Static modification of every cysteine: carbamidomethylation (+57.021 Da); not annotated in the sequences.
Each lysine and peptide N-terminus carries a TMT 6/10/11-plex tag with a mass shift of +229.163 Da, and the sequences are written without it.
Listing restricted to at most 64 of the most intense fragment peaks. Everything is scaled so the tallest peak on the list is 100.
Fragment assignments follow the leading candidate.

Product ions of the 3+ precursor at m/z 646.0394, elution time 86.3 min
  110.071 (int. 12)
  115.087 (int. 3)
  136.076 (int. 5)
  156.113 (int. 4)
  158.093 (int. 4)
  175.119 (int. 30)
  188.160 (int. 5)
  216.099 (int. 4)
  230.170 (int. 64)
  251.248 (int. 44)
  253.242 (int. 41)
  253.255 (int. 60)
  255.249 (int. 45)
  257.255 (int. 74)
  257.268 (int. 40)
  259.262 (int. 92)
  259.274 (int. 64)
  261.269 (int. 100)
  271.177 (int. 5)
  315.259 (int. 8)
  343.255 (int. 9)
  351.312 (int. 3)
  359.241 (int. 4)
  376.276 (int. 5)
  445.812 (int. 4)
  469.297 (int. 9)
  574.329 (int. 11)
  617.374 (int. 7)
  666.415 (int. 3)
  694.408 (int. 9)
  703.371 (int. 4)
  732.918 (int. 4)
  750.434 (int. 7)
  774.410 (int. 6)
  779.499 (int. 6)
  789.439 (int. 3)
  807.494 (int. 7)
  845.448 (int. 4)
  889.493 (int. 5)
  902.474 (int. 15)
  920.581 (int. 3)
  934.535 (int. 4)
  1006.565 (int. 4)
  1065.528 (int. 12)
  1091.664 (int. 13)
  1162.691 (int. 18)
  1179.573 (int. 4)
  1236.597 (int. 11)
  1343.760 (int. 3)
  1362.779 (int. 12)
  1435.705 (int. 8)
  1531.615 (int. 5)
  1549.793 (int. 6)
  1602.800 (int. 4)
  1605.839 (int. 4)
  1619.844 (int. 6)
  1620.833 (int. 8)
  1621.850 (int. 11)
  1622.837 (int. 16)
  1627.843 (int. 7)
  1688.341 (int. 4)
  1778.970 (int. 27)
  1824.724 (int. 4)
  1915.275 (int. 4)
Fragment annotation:
m/z 136.076: imm. Y
m/z 158.093: y1-17
m/z 175.119: y1
m/z 230.170: cleaved tag
m/z 271.177: y2-17
m/z 315.259: a1
m/z 343.255: b1
m/z 359.241: y3
m/z 574.329: y5
m/z 617.374: b8(2+)
m/z 703.371: y6
m/z 774.410: y7
m/z 789.439: b11(2+)
m/z 845.448: y8
m/z 902.474: y9
m/z 1065.528: y10
m/z 1091.664: b6
m/z 1162.691: b7
m/z 1179.573: y11
m/z 1236.597: y12
m/z 1362.779: b9
Likeliest peptide: LKGNYGAAETNALR [99%]
Elemental formula: C79[13C]8H144N22[15N]2O25 | Theoretical neutral mass: 1935.0944 Da | Explained intensity: 24% | Backbone bonds with an ion: 11 of 13 | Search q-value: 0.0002 | Order taken from the database: T10-N11, A12-L13

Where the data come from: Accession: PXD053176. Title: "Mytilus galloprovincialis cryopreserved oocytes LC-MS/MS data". Biological source: Mytilus galloprovincialis. Proteolytic enzyme: trypsin. What were the spectra measured on? LTQ Orbitrap Elite.